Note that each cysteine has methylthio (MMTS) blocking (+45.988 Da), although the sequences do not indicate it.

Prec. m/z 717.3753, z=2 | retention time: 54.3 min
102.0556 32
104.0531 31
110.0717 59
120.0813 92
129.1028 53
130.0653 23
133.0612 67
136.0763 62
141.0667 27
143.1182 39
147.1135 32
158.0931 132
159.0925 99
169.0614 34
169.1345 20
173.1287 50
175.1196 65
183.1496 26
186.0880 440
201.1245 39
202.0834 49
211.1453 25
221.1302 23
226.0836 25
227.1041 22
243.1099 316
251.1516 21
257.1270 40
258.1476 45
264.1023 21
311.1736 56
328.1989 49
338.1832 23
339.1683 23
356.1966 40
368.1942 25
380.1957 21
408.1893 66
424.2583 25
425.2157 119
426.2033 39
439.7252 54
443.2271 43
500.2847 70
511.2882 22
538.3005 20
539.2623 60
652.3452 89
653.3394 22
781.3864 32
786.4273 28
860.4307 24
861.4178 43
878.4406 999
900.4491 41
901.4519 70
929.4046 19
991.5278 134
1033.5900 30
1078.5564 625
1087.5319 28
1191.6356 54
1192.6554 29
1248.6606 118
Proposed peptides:
  NAGISLPEISNYR: 99%
Modifications: none
Molecular formula: C62H100N18O21
Matched intensity: 77%
Cleavages seen: 10 of 12
Protein's organism: Saccharomyces cerevisiae
Residues whose order the peaks leave open: N1-A2, S10-N11
Fragment ions: {"y7": 878.4406, "y9": 1078.5564, "b2": 186.0880, "b3": 243.1099, "y8": 991.5278, "a2": 158.0931, "b5-H2O": 425.2157, "y11": 1248.6606, "y5": 652.3452, "y1": 175.1196, "Imm-Y": 136.0763, "y4": 539.2623, "y10": 1191.6356, "y7++": 439.7252, "int. IS-CO": 173.1287, "a4": 328.1989, "int. SN": 202.0834, "int. GIS": 258.1476, "b5": 443.2271, "y7-NH3": 861.4178, "b4": 356.1966, "b5-NH3": 426.2033, "int. IS": 201.1245, "b2-NH3": 169.0614, "y6": 781.3864, "Imm-E": 102.0556, "int. LP-CO": 183.1496, "b3-NH3": 226.0836, "int. LP": 211.1453, "y7-H2O": 860.4307, "b4-NH3": 339.1683, "y2": 338.1832, "int. PE": 227.1041, "b6-H2O": 538.3005}

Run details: The origin of the sample is Saccharomyces cerevisiae. Sample details: material: mitochondria; method: Orbitrap Exploris 480, DDA positive mode. Digestion protease: trypsin.